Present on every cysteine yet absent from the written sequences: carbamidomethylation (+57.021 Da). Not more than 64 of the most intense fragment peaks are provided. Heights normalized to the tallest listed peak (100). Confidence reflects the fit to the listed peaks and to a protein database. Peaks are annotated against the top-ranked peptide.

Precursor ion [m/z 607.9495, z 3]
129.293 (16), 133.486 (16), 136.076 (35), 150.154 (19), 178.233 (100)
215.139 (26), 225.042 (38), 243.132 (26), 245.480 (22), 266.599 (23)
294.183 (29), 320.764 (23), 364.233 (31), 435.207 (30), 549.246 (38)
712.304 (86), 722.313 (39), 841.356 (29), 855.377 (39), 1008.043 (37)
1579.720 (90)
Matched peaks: 549.246: y4, 712.304: y5, 841.356: y6, 1579.720: y12, 243.132: b2, 215.139: a2, 136.076: Y immonium
Candidates:
#1 LEHRPANYEYDMQR, 0.90
Molecular formula: C78H116N24O25S | Theoretical neutral mass: 1820.8264 Da | Organism: Trichoplusia ni | Residues whose order the peaks leave open: L1-E2, H3-Y8, D11-R14

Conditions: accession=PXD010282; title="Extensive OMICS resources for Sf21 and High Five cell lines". The study's record names Spodoptera frugiperda and Trichoplusia ni. Sample conditions: strain: High Five; material: cells; extract: tryptic peptides, high pH reversed-phase prefractionated; method: MaxQuant Andromeda peak list, HCD FTMS. Proteins were cut into peptides with trypsin. The peak lists were processed by MaxQuant, which moves fragments of known charge to their 1+ m/z.